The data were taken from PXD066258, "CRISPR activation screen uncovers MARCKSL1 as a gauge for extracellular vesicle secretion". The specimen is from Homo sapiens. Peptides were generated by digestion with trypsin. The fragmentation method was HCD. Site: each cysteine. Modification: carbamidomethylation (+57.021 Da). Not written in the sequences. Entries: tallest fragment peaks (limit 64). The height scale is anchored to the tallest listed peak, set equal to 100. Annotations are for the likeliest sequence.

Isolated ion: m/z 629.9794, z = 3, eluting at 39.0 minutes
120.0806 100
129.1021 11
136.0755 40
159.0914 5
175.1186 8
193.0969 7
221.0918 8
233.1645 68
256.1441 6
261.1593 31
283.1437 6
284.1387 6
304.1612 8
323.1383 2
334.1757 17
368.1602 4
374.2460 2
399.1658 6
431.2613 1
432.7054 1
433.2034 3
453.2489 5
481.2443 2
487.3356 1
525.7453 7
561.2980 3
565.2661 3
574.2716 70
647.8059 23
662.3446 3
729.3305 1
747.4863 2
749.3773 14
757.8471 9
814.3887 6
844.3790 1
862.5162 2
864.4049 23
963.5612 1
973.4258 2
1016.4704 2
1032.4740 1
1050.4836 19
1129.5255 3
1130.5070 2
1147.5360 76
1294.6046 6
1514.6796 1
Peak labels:
y1+: 175.12
y2+: 304.16
y3+: 433.20
y4+: 561.30
y5+: 662.34
y6+: 749.38
y7+: 864.40
y7++: 432.71
y8+: 1050.48
y8++: 525.75
y9+: 1147.54
y9++: 574.27
y10+: 1294.60
y10++: 647.81
y11++: 729.33
y12+: 1514.68
y12++: 757.85
y13++: 814.39
b2+: 261.16
b3+: 374.25
b4+: 431.26
y8-H2O+: 1032.47
y9-H2O+: 1129.53
y9-NH3+: 1130.51
y9-H2O++: 565.27
a2+: 233.16
internal GY-CO: 193.10
internal GY: 221.09
internal PW-CO: 256.14
internal PW: 284.14
internal LGY: 334.18
internal GYF: 368.16
internal PWD: 399.17
internal LGYF: 481.24
imm F: 120.08
imm Y: 136.08
imm W: 159.09
First choice: FLLGYFPWDSTKEER, very high, 99%
Calculated monoisotopic mass: 1886.9203 Da
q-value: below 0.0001
Taxon: Homo sapiens